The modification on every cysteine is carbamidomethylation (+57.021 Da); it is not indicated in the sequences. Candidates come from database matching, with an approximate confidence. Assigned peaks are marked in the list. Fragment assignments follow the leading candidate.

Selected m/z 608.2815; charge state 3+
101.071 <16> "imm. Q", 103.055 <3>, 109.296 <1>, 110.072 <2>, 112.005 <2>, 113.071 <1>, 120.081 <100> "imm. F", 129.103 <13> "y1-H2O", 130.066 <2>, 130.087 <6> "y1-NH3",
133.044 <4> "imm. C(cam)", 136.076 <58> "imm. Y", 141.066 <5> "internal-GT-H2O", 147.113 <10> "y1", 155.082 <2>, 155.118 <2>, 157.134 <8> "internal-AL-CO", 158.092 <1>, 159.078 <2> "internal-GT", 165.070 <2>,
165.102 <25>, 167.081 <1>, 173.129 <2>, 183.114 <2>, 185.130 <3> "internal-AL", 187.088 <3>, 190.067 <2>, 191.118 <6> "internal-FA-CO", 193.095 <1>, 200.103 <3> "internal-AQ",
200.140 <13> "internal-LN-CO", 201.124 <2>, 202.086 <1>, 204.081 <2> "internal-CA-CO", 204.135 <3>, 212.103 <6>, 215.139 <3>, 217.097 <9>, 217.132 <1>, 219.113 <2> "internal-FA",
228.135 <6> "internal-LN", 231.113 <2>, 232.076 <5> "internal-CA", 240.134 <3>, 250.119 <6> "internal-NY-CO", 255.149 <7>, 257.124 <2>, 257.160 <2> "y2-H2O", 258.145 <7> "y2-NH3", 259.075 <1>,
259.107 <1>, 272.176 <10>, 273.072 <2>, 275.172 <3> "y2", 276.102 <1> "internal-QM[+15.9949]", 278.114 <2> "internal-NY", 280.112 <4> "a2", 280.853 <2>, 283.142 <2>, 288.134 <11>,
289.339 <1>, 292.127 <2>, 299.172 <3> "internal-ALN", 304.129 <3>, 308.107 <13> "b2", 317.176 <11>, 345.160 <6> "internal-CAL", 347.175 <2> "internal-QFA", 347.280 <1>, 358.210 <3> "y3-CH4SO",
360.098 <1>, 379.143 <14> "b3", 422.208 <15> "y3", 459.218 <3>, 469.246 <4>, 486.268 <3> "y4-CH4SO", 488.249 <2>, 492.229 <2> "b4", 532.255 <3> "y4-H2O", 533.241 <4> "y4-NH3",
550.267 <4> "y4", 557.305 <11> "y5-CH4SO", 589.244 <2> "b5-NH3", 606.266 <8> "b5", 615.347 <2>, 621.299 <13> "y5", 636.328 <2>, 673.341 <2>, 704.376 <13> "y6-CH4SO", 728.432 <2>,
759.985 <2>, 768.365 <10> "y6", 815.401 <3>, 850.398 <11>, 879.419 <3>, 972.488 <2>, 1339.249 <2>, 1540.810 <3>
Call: FCALNYGTQFAQM[+15.9949]QK, 0.99
Modifications: oxidation on M13 | Formula: C80H119N21O24S2 | Precursor error: +2.7 ppm | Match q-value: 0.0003 | Source protein: Glutathione peroxidase (TPE_0857, S5ZYX8) | Precursor neutral mass: 1821.823 Da

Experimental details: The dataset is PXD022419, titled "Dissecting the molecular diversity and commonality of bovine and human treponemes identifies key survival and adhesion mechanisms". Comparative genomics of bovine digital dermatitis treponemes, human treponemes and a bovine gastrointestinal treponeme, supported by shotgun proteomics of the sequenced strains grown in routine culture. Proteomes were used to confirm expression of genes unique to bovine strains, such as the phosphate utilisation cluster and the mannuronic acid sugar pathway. Conditions of this sample: organism: Treponema pedis; material: cell pellet. Enzyme used for proteolysis: trypsin. Instrument for these spectra: Q Exactive.